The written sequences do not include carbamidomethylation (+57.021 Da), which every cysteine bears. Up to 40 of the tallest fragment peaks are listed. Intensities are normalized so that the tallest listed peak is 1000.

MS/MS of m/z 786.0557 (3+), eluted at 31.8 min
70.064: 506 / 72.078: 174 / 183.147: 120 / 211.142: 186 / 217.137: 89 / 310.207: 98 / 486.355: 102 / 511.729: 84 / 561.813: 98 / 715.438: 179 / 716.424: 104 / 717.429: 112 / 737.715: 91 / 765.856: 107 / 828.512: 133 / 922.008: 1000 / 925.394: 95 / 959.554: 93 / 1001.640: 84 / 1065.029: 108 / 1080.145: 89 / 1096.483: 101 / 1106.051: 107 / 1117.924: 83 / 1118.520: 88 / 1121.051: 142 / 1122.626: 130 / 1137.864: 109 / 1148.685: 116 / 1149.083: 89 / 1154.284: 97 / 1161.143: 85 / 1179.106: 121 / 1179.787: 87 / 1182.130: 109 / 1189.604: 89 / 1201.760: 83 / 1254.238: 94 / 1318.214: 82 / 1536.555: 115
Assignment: GTFCGTGPFPLVYMLNDLLLK (prob. 90%)
Modifications: only the fixed ones; Formula: C110H170N24O29S2; Calculated monoisotopic mass: 2355.2007 Da; Bonds covered: 6 of 20
Peak identities: imm P 70.06, y6 715.44, imm V 72.08, y7 828.51, y9 1122.63, y12²⁺ 716.42, y4 486.36, y9²⁺ 561.81, b9 925.39, y8 959.55

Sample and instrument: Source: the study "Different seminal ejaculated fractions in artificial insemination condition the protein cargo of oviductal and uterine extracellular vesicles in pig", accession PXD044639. The sample was sourced from Sus scrofa domesticus. The sample: strain: Large White x Landrace crossbred sows; time: day 6 after onset of estrus or insemination; method: Agilent 6550 Q-TOF, reversed-phase C18, positive ESI, auto MS/MS. The enzyme used for digestion was trypsin. Spectra were acquired by CID fragmentation.